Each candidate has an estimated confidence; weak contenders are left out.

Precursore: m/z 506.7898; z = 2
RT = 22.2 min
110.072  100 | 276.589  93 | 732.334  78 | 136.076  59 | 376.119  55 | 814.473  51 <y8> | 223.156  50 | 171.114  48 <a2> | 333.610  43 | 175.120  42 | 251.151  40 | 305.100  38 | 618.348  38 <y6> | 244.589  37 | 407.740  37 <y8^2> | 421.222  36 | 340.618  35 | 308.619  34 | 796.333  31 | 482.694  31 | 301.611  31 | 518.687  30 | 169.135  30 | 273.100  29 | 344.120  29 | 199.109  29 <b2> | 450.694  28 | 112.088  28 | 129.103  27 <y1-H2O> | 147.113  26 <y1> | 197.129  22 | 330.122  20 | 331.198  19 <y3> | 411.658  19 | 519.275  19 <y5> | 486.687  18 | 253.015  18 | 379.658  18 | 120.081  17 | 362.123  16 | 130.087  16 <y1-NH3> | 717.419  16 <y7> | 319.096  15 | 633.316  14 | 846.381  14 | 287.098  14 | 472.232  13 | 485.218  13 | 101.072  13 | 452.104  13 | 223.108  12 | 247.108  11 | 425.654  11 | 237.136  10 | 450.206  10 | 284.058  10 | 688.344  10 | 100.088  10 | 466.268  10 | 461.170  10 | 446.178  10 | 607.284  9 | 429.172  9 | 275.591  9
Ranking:
- PTPVVSTPSK (confidence 0.99)
Modifications: none
Chemical formula: C45H77N11O15
Calculated mass: 1011.5601 Da
Precursor error: +4.9 ppm
Matched intensity: 19%
Backbone bonds with an ion: 6 of 9
From protein: Nucleoprotein TPR (TPR, P12270)
Stretches of unproven order: P1-T2, S6-T7, P8-S9

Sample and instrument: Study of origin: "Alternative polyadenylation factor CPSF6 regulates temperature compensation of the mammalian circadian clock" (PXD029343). Organism of origin: Homo sapiens. The sample: strain: U-2 OS; material: cells. Protease for the digest: trypsin. Instrument used: Q Exactive HF. Fragmentation used: HCD.